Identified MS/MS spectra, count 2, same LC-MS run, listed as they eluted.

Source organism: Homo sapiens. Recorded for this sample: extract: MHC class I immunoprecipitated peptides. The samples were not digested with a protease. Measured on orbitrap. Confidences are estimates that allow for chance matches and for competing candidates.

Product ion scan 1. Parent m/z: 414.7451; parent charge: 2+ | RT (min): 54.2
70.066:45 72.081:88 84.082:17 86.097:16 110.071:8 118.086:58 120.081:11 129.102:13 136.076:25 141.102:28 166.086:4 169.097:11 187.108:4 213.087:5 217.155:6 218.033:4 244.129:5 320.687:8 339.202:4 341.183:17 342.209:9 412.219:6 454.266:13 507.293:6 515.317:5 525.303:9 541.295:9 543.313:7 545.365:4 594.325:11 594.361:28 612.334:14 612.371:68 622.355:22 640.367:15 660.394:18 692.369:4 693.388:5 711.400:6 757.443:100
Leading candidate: APDKLSVV (98%)
Marked peaks:
| m/z | ion |
|---|---|
| 118.086 | y1 |
| 217.155 | y2 |
| 545.365 | y5 |
| 660.394 | y6 |
| 757.443 | y7 |
| 169.097 | b2 |
| 412.219 | b4 |
| 525.303 | b5 |
| 612.334 | b6 |
| 711.400 | b7 |
| 507.293 | b5-H2O |
| 594.325 | b6-H2O |
| 693.388 | b7-H2O |
| 141.102 | a2 |
| 187.108 | internal-SV |
| 213.087 | internal-PD |
| 244.129 | internal-DK |
| 341.183 | internal-PDK |
| 454.266 | internal-PDKL |
| 541.295 | internal-PDKLS |
| 640.367 | internal-PDKLSV |
| 70.066 | immonium P |
| 72.081 | immonium V |
| 84.082 | immonium K-NH3 |
| 86.097 | immonium L/I |

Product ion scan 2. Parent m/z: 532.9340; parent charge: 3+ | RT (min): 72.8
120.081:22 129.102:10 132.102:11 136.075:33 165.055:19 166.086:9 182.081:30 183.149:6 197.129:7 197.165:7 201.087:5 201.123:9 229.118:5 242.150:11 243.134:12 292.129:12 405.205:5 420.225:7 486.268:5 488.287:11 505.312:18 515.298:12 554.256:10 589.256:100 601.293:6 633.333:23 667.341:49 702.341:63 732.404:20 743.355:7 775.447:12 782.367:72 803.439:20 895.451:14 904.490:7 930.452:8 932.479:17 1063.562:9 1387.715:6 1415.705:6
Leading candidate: RSETDLLDIRSEY (99%)
Marked peaks:
| m/z | ion |
|---|---|
| 182.081 | y1 |
| 554.256 | y4 |
| 667.341 | y5 |
| 782.367 | y6 |
| 895.451 | y7 |
| 589.256 | b5 |
| 702.341 | b6 |
| 930.452 | b8 |
| 1415.705 | b12 |
| 1387.715 | a12 |
| 201.123 | internal-DL-CO |
| 229.118 | internal-DL |
| 486.268 | internal-IRSE |
| 136.075 | immonium Y |